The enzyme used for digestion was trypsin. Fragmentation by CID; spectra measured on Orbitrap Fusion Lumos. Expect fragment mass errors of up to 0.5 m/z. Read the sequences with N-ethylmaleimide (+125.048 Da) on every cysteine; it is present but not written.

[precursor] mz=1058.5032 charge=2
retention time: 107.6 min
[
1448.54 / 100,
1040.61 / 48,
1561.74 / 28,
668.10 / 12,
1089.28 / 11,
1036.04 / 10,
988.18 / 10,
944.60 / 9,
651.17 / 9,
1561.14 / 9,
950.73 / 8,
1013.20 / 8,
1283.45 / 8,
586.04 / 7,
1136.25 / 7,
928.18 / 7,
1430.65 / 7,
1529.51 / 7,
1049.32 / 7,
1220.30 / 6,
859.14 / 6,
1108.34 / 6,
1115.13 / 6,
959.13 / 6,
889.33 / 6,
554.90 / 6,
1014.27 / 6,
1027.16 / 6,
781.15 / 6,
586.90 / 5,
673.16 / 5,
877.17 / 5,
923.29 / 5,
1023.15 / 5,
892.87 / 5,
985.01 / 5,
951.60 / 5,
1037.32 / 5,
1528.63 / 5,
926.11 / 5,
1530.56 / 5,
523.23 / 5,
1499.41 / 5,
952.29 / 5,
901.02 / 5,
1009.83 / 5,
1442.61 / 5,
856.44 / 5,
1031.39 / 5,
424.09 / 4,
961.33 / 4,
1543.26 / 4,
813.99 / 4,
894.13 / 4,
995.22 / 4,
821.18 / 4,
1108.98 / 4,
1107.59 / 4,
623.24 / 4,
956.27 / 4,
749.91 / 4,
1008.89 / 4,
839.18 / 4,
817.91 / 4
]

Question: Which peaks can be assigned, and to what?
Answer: 586.04 is y(5), 673.16 is y(6) +S, 901.02 is y(7) +C, 988.18 is y(8) +S, 1089.28 is y(9) +T, 1220.30 is y(10) +M, 1448.54 is y(12) +PM, 1561.74 is y(13) +L, 781.15 is y(13)²⁺, 944.60 is y(17)²⁺, 1008.89 is y(18)²⁺ +Q, 668.10 is b(7), 1027.16 is b(10) +PMM, 651.17 is b(7)-NH3, 1049.32 is parent-H2O²⁺

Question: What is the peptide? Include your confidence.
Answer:
1) VQNGGVLPMMTSCSPGWVK, 0.99

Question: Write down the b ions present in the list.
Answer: b7 and b10.

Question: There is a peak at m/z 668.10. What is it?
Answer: The ion at m/z 668.10 is b(7), corresponding to the first 7 residues (VQNGGVL), charge 1+.

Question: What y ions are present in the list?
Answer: y5, y6, y7, y8, y9, y10, y12, y13, y17 and y18.